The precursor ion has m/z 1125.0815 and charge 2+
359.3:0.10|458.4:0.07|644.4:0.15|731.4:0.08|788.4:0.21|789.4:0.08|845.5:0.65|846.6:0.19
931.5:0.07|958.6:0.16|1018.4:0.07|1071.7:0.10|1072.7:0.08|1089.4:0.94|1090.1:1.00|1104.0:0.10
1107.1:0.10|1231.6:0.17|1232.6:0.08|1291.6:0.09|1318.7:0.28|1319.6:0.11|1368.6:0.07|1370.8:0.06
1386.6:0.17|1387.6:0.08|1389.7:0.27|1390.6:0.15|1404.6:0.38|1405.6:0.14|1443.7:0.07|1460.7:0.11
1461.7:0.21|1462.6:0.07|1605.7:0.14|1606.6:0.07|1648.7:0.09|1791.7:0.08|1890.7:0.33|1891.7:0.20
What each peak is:
y3	359.3
y4	458.4
y6	644.4
y7	731.4
y8	788.4
b8	789.4
y9	845.5
y9 isotope	846.6
b10	931.5
y10	958.6
b11	1018.4
y11	1071.7
y11 isotope	1072.7
y12	1231.6
y12 isotope	1232.6
b13	1291.6
y13	1318.7
y13 isotope	1319.6
b14-H2O	1386.6
y14	1389.7
y14 isotope	1390.6
b14	1404.6
b14 isotope	1405.6
y15	1460.7
b15	1461.7
b15 isotope	1462.6
b17	1605.7
b17 isotope	1606.6
y17	1648.7
b19	1791.7
b20	1890.7
b20 isotope	1891.7
Potential peptides:
- GIAMEVSTAASC(cam)LIGGSN(deam)AVIVK	95%
PTMs: carbamidomethylation on C12 and deamidation on N18 | Calculated mass: 2248.1443 Da | Intensity explained: 68% | Bond coverage: 13 of 22 | Protein's organism: Eubacterium limosum | Order not shown by the fragments: G1-V6, S7-T8, N18-A19, I21-K23

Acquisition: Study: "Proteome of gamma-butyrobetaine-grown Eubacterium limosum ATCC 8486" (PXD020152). The sample was prepared from Eubacterium limosum. Protease: trypsin. Acquisition was done on Orbitrap Fusion. Fragment m/z values are accurate only to about 0.5.